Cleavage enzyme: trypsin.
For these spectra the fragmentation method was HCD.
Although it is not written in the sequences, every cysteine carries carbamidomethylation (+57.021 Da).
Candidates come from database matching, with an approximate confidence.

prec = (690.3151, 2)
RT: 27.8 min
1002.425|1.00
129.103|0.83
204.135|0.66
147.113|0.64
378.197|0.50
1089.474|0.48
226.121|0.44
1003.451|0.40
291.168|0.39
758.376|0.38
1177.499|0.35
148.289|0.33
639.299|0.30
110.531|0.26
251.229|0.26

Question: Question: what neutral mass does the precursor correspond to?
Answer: By the relation M = (m/z − 1.00728) × 2, M is 1378.616 Da.

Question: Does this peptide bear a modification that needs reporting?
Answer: None to report.

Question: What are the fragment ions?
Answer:
- y1 +K, 147.113
- y2 +G, 204.135
- y3 +S, 291.168
- y4 +S, 378.197
- b5, 758.376
- b7 +ED, 1002.425
- b8 +S, 1089.474
- y1-18, 129.103

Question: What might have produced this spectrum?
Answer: RFQYYEDSSGK
Match probability: 99%

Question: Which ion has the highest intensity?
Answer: m/z 1002.425 is due to b7, that is, the first 7 residues (RFQYYED), charge 1+.